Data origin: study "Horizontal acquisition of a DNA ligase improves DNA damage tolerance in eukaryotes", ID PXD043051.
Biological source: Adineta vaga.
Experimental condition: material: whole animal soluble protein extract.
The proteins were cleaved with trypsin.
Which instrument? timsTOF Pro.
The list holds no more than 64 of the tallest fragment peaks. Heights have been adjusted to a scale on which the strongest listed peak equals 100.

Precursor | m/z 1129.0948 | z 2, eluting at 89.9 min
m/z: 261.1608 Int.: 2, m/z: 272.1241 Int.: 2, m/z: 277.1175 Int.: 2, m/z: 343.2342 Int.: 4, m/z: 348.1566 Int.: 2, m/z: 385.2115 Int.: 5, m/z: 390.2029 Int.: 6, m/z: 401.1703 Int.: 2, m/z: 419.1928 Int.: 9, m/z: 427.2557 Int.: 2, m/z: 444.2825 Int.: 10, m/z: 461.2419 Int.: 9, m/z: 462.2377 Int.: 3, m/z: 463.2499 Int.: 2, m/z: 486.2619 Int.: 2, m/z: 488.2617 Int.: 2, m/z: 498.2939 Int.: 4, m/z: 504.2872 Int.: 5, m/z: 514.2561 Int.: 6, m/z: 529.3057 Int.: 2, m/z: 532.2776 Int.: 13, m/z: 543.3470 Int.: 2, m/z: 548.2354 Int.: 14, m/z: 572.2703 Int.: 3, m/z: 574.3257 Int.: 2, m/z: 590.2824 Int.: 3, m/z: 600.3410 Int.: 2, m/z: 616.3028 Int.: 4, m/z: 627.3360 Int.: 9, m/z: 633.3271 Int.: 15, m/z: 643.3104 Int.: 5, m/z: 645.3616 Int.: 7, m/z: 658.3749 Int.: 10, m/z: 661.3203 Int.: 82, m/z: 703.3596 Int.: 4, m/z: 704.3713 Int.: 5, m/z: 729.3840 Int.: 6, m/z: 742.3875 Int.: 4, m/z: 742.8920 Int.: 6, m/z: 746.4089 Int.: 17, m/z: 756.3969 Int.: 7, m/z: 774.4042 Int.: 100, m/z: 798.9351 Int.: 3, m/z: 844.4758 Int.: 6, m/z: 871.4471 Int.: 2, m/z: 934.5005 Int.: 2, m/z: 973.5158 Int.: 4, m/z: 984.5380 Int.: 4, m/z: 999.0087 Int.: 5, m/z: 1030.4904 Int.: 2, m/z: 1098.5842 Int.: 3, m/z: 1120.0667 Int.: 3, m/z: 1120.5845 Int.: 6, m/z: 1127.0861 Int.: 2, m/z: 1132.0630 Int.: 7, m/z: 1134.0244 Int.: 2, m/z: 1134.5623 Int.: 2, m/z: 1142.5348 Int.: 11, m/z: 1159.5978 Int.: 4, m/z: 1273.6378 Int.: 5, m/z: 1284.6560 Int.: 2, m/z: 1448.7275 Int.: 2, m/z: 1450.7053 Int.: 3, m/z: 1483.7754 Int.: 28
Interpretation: unassigned
Measured neutral mass: 2256.175 Da